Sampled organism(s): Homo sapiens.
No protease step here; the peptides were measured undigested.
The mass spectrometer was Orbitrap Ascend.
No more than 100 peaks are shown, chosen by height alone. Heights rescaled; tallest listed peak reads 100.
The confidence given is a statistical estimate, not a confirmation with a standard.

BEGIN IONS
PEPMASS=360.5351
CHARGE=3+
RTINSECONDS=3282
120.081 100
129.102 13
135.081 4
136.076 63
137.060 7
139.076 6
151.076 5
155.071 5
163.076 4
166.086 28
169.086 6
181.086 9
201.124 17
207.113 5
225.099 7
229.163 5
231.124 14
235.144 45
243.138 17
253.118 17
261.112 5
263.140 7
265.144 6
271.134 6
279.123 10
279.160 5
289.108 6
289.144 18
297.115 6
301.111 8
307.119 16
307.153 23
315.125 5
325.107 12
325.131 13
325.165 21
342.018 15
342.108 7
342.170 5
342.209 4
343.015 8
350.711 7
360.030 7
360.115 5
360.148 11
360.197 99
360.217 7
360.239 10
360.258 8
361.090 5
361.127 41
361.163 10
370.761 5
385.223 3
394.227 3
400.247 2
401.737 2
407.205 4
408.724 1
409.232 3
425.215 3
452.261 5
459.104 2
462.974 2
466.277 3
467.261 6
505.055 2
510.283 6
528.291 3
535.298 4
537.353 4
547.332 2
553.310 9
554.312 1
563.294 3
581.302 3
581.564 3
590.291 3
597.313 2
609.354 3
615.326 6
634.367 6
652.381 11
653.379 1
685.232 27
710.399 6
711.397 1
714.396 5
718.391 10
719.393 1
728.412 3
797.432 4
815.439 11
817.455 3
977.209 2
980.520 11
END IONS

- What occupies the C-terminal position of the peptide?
  Phenylalanine [F].

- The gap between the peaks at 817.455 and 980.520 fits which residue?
  Gap 163.065: tyrosine (Y), residue mass 163.063.

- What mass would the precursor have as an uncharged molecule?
  Take the m/z, subtract 1.00728, multiply what remains by 3, and you get 1078.583 Da.

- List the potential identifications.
  VYVKHSISF [near certain, 99%]

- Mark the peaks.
  - y1, 166.086
- y2, 253.118
- y5, 590.291
- y6, 718.391
- y7, 817.455
- y7^2+, 409.232
- y8, 980.520
- b2, 263.140
- b6, 714.396
- b5-H2O, 609.354
- a2, 235.144
- internal HSIS, 425.215
- internal VKHS, 452.261
- internal KHSI, 466.277
- internal YVKH, 528.291
- Imm-F, 120.081
- Imm-Y, 136.076
- y6 isotope, 719.393

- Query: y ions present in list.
  y1, y2, y5, y6, y7 and y8.

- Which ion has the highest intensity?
  The ion Imm-F accounts for m/z 120.081: the immonium ion of phenylalanine.

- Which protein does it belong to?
  AP-3 complex subunit mu-1 (AP3M1, Q9Y2T2), residues 274 to 282.

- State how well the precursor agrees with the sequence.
  Computed m/z 360.5343, giving +2.2 ppm error.